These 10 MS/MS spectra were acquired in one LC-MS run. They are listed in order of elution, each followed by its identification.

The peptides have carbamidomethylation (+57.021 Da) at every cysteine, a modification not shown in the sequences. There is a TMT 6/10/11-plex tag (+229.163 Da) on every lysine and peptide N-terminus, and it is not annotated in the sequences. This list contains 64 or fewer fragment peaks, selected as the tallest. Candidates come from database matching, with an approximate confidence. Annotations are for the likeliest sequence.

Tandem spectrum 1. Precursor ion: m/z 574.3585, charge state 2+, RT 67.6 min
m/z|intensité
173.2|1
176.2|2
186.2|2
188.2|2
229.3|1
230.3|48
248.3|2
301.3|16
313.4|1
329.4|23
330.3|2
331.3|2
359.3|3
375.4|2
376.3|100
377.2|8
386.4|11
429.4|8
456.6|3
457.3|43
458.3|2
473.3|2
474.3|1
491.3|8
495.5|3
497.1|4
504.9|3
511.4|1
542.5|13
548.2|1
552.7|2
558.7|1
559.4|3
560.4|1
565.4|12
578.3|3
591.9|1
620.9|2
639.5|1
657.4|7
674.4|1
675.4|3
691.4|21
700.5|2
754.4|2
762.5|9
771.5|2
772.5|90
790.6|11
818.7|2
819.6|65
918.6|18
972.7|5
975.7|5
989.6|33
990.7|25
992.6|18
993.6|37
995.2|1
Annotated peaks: 376.3 [y1], 491.3 [y2], 578.3 [y3], 691.4 [y4], 762.5 [y5], 819.6 [y6], 329.4 [b1], 386.4 [b2], 457.3 [b3], 657.4 [b5], 772.5 [b6], 359.3 [y1-NH3], 301.3 [a1], 429.4 [a3], 542.5 [a4], 565.4 [parent-H2O²⁺], 377.2 [y1+i], 458.3 [b3+i]
Candidate peptides:
1. VGAISDK: confident
Mods: only the fixed ones
Elemental formula: C45[13C]8H92N10[15N]2O15
Source protein: Uncharacterized protein (PAPYR_3484, A0ABQ8UQ73)
Precursor neutral mass: 1146.702 Da
Stretches of unproven order: none

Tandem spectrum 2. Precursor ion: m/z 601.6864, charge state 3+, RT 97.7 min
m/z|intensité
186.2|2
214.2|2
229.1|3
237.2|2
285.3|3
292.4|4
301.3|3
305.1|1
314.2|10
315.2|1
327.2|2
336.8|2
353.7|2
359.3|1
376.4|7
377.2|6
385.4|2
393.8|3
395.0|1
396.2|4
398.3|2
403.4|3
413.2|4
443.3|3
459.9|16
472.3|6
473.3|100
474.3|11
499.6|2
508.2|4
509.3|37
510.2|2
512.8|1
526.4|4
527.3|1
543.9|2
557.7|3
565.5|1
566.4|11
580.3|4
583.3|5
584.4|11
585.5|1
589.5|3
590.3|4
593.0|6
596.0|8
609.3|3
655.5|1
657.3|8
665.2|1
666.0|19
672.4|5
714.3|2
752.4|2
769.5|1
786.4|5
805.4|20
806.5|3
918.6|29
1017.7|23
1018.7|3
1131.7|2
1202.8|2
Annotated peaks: 376.4 [y1], 473.3 [y2], 301.3 [y3²⁺], 672.4 [y4], 336.8 [y4²⁺], 786.4 [y5], 393.8 [y5²⁺], 443.3 [y6²⁺], 508.2 [b2], 609.3 [b3], 805.4 [b5], 918.6 [b6], 459.9 [b6²⁺], 1017.7 [b7], 509.3 [b7²⁺], 566.4 [b8²⁺], 666.0 [b10²⁺], 714.3 [b11²⁺], 583.3 [y3-H2O], 584.4 [y3-NH3], 596.0 [parent-H2O³⁺], 474.3 [y2+i], 585.5 [y3-NH3+i], 806.5 [b5+i], 1018.7 [b7+i]
Candidate peptides:
1. YDTPVLVNAQPK: confident
Mods: only the fixed ones
Elemental formula: C77[13C]8H137N17[15N]2O23
Source protein: RNA helicase (PAPYR_7785, A0ABQ8UFG0)
Precursor neutral mass: 1802.037 Da
Stretches of unproven order: Y1-D2, P4-V5

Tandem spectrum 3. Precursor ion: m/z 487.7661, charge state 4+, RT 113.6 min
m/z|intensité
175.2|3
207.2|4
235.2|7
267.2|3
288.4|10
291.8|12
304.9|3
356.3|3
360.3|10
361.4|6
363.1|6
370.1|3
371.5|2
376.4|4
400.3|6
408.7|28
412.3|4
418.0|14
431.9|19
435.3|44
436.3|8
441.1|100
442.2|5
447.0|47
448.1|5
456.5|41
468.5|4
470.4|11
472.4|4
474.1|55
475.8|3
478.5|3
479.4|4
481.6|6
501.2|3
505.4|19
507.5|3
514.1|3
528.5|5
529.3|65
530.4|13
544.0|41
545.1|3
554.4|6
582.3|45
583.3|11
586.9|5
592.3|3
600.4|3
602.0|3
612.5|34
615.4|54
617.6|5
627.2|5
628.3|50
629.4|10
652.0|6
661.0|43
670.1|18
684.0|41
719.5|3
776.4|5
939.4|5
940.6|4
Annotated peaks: 175.2 [y1], 288.4 [y2], 435.3 [y3], 582.3 [y4], 291.8 [y4²⁺], 719.5 [y5], 360.3 [y5²⁺], 776.4 [y6], 939.4 [y7], 470.4 [y7²⁺], 544.0 [y8²⁺], 612.5 [y9²⁺], 408.7 [y9³⁺], 661.0 [y10²⁺], 441.1 [y10³⁺], 474.1 [y11³⁺], 400.3 [b2], 529.3 [b3], 628.3 [b4], 431.9 [b6²⁺], 586.9 [b8²⁺], 615.4 [b9²⁺], 684.0 [b10²⁺], 456.5 [b10³⁺], 501.2 [a3], 600.4 [a4], 505.4 [b7²⁺ or b11³⁺], 436.3 [y3+i], 530.4 [b3+i], 583.3 [y4+i], 629.4 [b4+i]
Candidate peptides:
1. GLEVPHFYGHFFLR: confident
Mods: only the fixed ones
Elemental formula: C93[13C]4H135N22[15N]O20
Source protein: Uncharacterized protein (PAPYR_8664, A0ABQ8UA89)
Precursor neutral mass: 1947.035 Da
Stretches of unproven order: G1-L2

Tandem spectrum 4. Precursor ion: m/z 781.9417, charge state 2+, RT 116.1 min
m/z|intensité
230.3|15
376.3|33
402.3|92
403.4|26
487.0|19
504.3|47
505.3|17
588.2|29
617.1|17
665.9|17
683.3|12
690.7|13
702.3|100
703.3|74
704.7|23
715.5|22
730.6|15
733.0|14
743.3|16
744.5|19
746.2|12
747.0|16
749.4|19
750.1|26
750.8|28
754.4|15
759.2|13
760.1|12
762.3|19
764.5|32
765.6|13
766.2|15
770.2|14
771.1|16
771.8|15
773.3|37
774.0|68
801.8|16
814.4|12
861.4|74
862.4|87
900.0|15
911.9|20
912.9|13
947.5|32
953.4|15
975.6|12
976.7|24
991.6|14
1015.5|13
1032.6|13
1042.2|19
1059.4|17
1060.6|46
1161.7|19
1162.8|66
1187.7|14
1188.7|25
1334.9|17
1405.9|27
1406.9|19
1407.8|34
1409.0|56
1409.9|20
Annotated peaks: 376.3 [y1], 504.3 [y2], 764.5 [y4], 861.4 [y5], 975.6 [y6], 1161.7 [y7], 402.3 [b2], 588.2 [b3], 702.3 [b4], 1059.4 [b7], 1187.7 [b8], 773.3 [parent-H2O²⁺], 403.4 [b2+i], 505.3 [y2+i], 765.6 [y4+i]
Candidate peptides:
1. GDWNPFIQK: confident
Mods: only the fixed ones
Elemental formula: C68[13C]8H113N15[15N]2O18
Source protein: Uncharacterized protein (PAPYR_11686, A0ABQ8U8S6)
Precursor neutral mass: 1561.869 Da
Stretches of unproven order: G1-D2, F6-I7

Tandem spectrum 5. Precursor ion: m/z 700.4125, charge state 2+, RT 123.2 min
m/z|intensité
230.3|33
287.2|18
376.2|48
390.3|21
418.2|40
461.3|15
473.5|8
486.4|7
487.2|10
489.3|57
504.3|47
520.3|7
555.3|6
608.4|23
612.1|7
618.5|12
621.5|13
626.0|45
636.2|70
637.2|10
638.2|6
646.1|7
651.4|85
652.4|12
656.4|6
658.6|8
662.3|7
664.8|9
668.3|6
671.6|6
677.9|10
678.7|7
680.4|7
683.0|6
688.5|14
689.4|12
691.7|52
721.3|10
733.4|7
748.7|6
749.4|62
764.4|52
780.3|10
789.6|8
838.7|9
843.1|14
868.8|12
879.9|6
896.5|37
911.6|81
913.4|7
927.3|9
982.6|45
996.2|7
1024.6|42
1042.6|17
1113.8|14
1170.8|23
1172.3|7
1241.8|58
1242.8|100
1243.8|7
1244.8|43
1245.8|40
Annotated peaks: 376.2 [y1], 504.3 [y2], 651.4 [y3], 764.4 [y4], 911.6 [y5], 982.6 [y6], 1113.8 [y7], 287.2 [b1], 418.2 [b2], 489.3 [b3], 636.2 [b4], 749.4 [b5], 896.5 [b6], 1024.6 [b7], 486.4 [y2-H2O], 487.2 [y2-NH3], 390.3 [a2], 461.3 [a3], 691.7 [parent-H2O²⁺], 637.2 [b4+i], 652.4 [y3+i]
Candidate peptides:
1. GMAFLFQK: confident
Mods: only the fixed ones
Elemental formula: C61[13C]8H108N12[15N]2O14S
Source protein: Corepressor interacting with rbpj 1 (PAPYR_8597, A0ABQ8UCQ9)
Precursor neutral mass: 1398.810 Da
Stretches of unproven order: none

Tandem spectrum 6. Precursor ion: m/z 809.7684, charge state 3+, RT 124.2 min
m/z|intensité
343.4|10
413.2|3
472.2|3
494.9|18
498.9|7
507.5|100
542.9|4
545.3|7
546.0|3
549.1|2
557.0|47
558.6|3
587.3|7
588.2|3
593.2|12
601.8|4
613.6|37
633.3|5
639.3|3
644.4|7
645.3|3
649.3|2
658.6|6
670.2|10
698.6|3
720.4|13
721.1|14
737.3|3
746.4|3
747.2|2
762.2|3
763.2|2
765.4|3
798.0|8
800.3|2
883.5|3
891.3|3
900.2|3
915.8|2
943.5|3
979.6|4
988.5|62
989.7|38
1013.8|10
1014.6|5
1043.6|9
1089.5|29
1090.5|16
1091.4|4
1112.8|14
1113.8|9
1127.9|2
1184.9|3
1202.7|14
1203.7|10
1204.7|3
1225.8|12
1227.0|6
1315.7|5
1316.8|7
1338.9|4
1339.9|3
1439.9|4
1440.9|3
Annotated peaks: 413.2 [y3], 633.3 [y5], 891.3 [y7], 988.5 [y8], 494.9 [y8²⁺], 1089.5 [y9], 1202.7 [y10], 601.8 [y10²⁺], 1315.7 [y11], 658.6 [y11²⁺], 343.4 [b1], 587.3 [b3], 644.4 [b4], 1013.8 [b8], 507.5 [b8²⁺], 1112.8 [b9], 1225.8 [b10], 613.6 [b10²⁺], 1338.9 [b11], 670.2 [b11²⁺], 1439.9 [b12], 720.4 [b12²⁺], 593.2 [y10-H2O²⁺ or y10-NH3²⁺], 588.2 [b3+i], 645.3 [b4+i], 1014.6 [b8+i], 1090.5 [y9+i], 1113.8 [b9+i], 1203.7 [y10+i], 1339.9 [b11+i], 1440.9 [b12+i]
Candidate peptides:
1. LPFGPSNAVLLTPEEGYTHR: confident
Mods: only the fixed ones
Elemental formula: C108[13C]4H172N27[15N]O32
Source protein: tRNA threonylcarbamoyladenosine dehydratase 2 (PAPYR_2834, A0ABQ8UP67)
Precursor neutral mass: 2426.283 Da
Stretches of unproven order: P2-F3, P5-A8, G16-Y17, T18-R20

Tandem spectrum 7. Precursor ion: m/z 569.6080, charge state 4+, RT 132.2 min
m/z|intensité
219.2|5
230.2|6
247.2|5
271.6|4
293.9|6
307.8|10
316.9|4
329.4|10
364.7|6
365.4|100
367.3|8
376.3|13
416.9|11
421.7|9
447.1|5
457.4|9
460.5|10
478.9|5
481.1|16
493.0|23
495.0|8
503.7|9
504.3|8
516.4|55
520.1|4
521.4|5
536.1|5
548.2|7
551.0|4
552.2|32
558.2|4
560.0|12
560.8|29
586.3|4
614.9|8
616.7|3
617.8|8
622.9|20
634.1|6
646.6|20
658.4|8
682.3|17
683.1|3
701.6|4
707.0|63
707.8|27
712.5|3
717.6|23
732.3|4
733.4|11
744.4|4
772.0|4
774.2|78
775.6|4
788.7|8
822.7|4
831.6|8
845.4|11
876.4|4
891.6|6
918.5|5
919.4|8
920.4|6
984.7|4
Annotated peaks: 376.3 [y1], 733.4 [y2], 367.3 [y2²⁺], 416.9 [y3²⁺], 481.1 [y4²⁺], 646.6 [y7²⁺], 682.3 [y8²⁺], 717.6 [y9²⁺], 774.2 [y10²⁺], 831.6 [y11²⁺], 307.8 [b3²⁺], 365.4 [b4²⁺], 421.7 [b5²⁺], 457.4 [b6²⁺], 984.7 [b7], 493.0 [b7²⁺], 622.9 [b9²⁺], 658.4 [b10²⁺], 772.0 [b12²⁺], 586.3 [a3], 516.4 [y10³⁺ or y5²⁺]
Candidate peptides:
1. LRDDIAAFIAQVKK: confident
Mods: only the fixed ones
Elemental formula: C96[13C]12H182N23[15N]3O26
Source protein: Cobalamin synthesis protein P47K (PAPYR_6463, A0ABQ8UME8)
Precursor neutral mass: 2274.403 Da
Stretches of unproven order: L1-D3, F8-I9

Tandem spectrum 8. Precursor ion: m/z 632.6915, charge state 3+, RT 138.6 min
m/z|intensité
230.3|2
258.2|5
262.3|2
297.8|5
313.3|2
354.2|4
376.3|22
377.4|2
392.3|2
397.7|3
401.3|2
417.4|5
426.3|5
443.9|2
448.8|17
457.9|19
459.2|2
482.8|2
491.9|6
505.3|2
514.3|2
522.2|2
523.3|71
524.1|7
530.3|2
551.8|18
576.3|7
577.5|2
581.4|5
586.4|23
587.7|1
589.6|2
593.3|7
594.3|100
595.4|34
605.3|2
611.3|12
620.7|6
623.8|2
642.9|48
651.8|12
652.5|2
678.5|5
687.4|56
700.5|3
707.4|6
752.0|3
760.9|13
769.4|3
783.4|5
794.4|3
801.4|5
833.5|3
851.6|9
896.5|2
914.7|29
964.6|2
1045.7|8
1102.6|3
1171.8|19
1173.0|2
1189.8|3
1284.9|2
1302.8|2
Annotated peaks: 376.3 [y1], 523.3 [y2], 594.3 [y3], 297.8 [y3²⁺], 707.4 [y4], 354.2 [y4²⁺], 794.4 [y5], 851.6 [y6], 426.3 [y6²⁺], 491.9 [y7²⁺], 700.5 [b4], 801.4 [b5], 914.7 [b6], 457.9 [b6²⁺], 1045.7 [b7], 1102.6 [b8], 551.8 [b8²⁺], 1189.8 [b9], 1302.8 [b10], 651.8 [b10²⁺], 687.4 [b11²⁺], 760.9 [b12²⁺], 576.3 [y3-H2O], 833.5 [y6-H2O], 417.4 [y6-H2O²⁺], 482.8 [y7-H2O²⁺], 783.4 [b5-H2O], 448.8 [b6-H2O²⁺], 586.4 [b9-H2O²⁺], 642.9 [b10-H2O²⁺], 678.5 [b11-H2O²⁺], 752.0 [b12-H2O²⁺], 377.4 [y1+i], 524.1 [y2+i], 577.5 [y3-H2O+i]
Candidate peptides:
1. LEVETIMGSIAM(+15.99)K: confident
Mods: oxidation on M12
Elemental formula: C77[13C]8H148N16[15N]2O25S2
Source protein: Alpha-actinin A (PAPYR_10900, A0ABQ8U4V7)
Precursor neutral mass: 1895.053 Da
Stretches of unproven order: L1-E4

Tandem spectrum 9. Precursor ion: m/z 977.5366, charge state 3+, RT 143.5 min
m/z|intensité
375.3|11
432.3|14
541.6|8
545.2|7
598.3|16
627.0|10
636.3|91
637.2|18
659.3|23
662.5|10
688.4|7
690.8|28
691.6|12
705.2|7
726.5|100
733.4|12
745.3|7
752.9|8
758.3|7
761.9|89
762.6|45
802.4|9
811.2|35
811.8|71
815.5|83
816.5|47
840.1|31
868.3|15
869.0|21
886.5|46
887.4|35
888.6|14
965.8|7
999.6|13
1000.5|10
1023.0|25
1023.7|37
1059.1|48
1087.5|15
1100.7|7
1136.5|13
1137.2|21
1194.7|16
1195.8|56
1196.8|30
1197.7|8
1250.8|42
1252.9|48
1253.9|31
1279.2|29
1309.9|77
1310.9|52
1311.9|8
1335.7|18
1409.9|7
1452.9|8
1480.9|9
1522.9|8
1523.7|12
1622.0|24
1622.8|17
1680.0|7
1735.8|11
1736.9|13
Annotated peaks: 375.3 [y3], 432.3 [y4], 545.2 [y5], 659.3 [y6], 758.3 [y7], 815.5 [y8], 886.5 [y9], 999.6 [y10], 1195.8 [y12], 1252.9 [y13], 627.0 [y13²⁺], 1309.9 [y14], 705.2 [y15²⁺], 636.3 [b3], 733.4 [b4], 1194.7 [b9], 662.5 [b10²⁺], 726.5 [b12²⁺], 1522.9 [b13], 1622.0 [b14], 811.8 [b14²⁺], 840.1 [b15²⁺], 1735.8 [b16], 1023.0 [b19²⁺], 1059.1 [b20²⁺], 1087.5 [b21²⁺], 1136.5 [b22²⁺], 1335.7 [b26²⁺], 598.3 [y12²⁺ or b9²⁺], 802.4 [b14-H2O²⁺ or a5], 637.2 [b3+i], 816.5 [y8+i], 1000.5 [y10+i], 1196.8 [y12+i], 1253.9 [y13+i], 1310.9 [y14+i], 1622.8 [b14+i]
Candidate peptides:
1. DYQPPPPGLEGAAVGGPVIAGVNLGLSR: confident
Mods: only the fixed ones
Elemental formula: C129[13C]4H213N34[15N]O39
Source protein: Splicing factor U2AF 50 kDa subunit (PAPYR_10408, A0ABQ8UD87)
Precursor neutral mass: 2929.588 Da
Stretches of unproven order: D1-Q3, P5-L9, G11-A12, P17-V18, S27-R28

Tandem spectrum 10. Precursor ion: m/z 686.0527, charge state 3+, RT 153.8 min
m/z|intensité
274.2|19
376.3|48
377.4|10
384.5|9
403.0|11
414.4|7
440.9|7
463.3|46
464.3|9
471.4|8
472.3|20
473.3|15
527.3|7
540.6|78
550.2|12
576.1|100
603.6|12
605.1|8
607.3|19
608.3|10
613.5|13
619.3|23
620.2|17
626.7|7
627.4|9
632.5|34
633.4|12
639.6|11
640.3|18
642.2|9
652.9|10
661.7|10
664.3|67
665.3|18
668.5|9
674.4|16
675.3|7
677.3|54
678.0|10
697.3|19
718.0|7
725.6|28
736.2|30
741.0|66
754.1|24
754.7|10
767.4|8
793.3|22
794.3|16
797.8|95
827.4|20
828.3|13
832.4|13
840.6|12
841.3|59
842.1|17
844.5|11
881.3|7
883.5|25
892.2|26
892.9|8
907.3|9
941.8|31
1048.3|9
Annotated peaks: 274.2 [y2], 550.2 [y4], 607.3 [y5], 664.3 [y6], 793.3 [y7], 414.4 [b2], 471.4 [b3], 767.4 [b7], 440.9 [b8²⁺], 540.6 [b10²⁺], 576.1 [b11²⁺], 632.5 [b12²⁺], 697.3 [b13²⁺], 725.6 [b14²⁺], 754.1 [b15²⁺], 827.4 [b16²⁺], 892.2 [b17²⁺], 941.8 [b18²⁺], 668.5 [a6], 608.3 [y5+i], 665.3 [y6+i]
Candidate peptides:
1. LAGPAGALQAALEGGFEVR: fairly confident
Mods: only the fixed ones
Elemental formula: C89[13C]4H151N24[15N]O27
Precursor neutral mass: 2055.136 Da
Stretches of unproven order: L1-A2, P4-A7, Q9-A10

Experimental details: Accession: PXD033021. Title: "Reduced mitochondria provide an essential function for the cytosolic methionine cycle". Material from Paratrimastix pyriformis was analysed. Enzymatic digestion was performed using trypsin. Instrument and fragmentation method: Orbitrap Fusion, CID. The fragment scans are low resolution (about ±0.5 m/z).